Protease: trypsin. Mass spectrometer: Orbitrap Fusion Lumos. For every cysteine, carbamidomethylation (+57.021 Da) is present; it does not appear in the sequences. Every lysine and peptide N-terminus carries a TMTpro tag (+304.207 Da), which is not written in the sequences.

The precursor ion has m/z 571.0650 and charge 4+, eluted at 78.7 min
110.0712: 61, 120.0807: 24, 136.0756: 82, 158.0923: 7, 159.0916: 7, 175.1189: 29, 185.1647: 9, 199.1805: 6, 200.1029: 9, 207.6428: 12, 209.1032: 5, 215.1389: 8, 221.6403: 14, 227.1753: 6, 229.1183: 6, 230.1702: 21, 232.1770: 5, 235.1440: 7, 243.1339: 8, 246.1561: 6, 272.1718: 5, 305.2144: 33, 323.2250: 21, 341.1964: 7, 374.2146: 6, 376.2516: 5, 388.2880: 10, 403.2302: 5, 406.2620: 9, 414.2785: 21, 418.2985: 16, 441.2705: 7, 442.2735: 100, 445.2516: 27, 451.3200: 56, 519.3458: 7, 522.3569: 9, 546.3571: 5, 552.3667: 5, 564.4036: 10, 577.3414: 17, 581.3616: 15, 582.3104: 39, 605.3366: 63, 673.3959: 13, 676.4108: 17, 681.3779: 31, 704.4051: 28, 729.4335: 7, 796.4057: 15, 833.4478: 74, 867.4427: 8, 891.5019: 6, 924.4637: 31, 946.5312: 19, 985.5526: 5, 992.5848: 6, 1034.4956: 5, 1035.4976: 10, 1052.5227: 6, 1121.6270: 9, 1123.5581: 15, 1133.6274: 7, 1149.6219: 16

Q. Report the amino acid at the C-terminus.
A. R, that is, arginine.

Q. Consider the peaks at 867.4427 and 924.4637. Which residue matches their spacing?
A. Between the peaks lies a gap of 57.0210, matching glycine (G), for which the residue mass is 57.0215.

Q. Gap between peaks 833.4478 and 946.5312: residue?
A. Between the peaks lies a gap of 113.0834, matching leucine or isoleucine (L/I), for which the residue mass is 113.0841.

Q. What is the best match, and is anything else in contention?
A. HYVELLVAQGADVHAQAR, secure, 99%

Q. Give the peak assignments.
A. 442.2735 b1, 136.0756 immonium Y, 833.4478 b4, 605.3366 b2, 110.0712 immonium H, 582.3104 y5, 305.2144 whole tag, 924.4637 y9, 681.3779 y6, 175.1189 y1, 704.4051 b3, 445.2516 y4, 414.2785 a1, 946.5312 b5, 577.3414 a2, 676.4108 a3, 1123.5581 y11, 796.4057 y7, 221.6403 b1^2, 1035.4976 y10-NH3, 200.1029 internal AQ, 215.1389 internal EL-CO, 243.1339 internal EL, 867.4427 y8, 158.0923 y1-NH3, 341.1964 y6^2, 1052.5227 y10, 246.1561 y2, 374.2146 y3, 227.1753 internal LL, 229.1183 internal VE, 199.1805 internal LL-CO, 209.1032 internal HA

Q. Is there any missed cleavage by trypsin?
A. The peptide contains none.

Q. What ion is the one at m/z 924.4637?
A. At m/z 924.4637 the ion is y9, which denotes the last 9 residues (GADVHAQAR), charge 1+.